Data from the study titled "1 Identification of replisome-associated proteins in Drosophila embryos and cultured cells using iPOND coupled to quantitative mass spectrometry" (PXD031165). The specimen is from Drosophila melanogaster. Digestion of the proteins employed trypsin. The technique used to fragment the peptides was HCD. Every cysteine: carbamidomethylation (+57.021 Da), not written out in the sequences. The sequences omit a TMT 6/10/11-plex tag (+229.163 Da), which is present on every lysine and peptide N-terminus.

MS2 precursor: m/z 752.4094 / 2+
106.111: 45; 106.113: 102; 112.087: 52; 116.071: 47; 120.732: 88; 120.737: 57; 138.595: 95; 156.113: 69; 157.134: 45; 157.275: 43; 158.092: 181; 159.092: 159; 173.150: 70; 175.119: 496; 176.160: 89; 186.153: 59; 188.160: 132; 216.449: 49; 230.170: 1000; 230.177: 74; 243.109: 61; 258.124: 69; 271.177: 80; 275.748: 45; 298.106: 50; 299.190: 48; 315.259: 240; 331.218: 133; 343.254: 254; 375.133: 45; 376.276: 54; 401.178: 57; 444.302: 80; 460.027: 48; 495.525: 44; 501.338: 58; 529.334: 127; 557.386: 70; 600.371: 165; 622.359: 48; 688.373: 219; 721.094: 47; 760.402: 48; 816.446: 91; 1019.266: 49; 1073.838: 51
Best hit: LWATDSNQALR
Match probability: 99%
Calculated monoisotopic mass: 1502.8044 Da | Error: -0.1 ppm | Intensity explained: 61% | Cleavages seen: 5 of 10 | From protein: Transcription initiation factor TFIID subunit 5 (Taf5, P49846) | Residues: 518-528 | Residues the ladder does not order: T4-D5, S6-L10
Labelled peaks:
112.087	immonium R-NH3
158.092	y1-NH3
159.092	immonium W
175.119	y1
230.170	intact tag
271.177	y2-NH3
315.259	a1
343.254	b1
401.178	internal SNQA
501.338	a2
529.334	b2
600.371	b3
688.373	y6
816.446	b5